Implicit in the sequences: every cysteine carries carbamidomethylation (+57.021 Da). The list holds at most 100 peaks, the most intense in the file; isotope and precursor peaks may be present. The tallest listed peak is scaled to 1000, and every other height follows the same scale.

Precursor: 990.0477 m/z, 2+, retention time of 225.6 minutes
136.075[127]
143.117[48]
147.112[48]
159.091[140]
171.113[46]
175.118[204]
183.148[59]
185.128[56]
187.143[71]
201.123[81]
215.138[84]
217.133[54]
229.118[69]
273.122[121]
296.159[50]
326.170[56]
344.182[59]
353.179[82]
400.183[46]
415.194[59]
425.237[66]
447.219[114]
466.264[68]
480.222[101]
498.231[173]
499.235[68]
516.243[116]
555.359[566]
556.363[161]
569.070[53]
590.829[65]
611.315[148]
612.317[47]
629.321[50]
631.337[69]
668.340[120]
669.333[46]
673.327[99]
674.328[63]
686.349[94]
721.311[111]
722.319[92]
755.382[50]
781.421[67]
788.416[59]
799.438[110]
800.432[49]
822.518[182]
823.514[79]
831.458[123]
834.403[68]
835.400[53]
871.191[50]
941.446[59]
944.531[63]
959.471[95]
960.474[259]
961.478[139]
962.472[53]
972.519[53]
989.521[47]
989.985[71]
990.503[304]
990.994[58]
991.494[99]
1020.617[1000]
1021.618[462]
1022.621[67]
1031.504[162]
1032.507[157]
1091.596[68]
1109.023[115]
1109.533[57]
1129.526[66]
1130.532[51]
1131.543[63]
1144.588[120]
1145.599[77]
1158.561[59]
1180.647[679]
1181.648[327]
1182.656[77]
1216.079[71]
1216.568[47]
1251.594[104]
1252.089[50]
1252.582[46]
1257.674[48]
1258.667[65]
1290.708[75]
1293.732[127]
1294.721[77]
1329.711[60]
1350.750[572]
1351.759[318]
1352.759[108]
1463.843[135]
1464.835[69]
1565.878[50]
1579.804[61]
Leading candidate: EVWTLGLCPTPAVPGLIR (confidence 0.90)
Modified residues: only the fixed ones
Monoisotopic mass: 1978.0710 Da
Intensity explained: 59%
Cleavages seen: 10 of 17
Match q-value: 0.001
Neutral mass: 1978.081 Da
Stretches of unproven order: E1-V2, P9-T10, P11-V13, P14-I17
Ions assigned:
ion	m/z
int(LG-CO)	143.12
imm W	159.09
int(LG)	171.11
y1	175.12
int(TL-CO)	187.14
a2	201.12
int(TL)	215.14
b2	229.12
int(PTP)	296.16
b3	415.19
int(PTPAV)	466.26
b4-H2O	498.23
b4-H2O iso1	499.24
b4	516.24
y5	555.36
y5 iso1	556.36
y11(2+)	590.83
b5-H2O	611.32
b5-H2O iso1	612.32
b5	629.32
b6-H2O	668.34
b6	686.35
b7-H2O	781.42
b7	799.44
y8	822.52
b8-H2O	941.45
b8	959.47
y10	1020.62
y10 iso1	1021.62
y10 iso2	1022.62
y11	1180.65
y11 iso1	1181.65
y11 iso2	1182.66
y12	1293.73
y13	1350.75
y13 iso1	1351.76
y13 iso2	1352.76
y14	1463.84
y14 iso1	1464.84

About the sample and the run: Sample details: organism: Synechococcus; treatment: cyanophage infection. The protease used was trypsin. Recorded with HCD fragmentation (instrument: Q Exactive).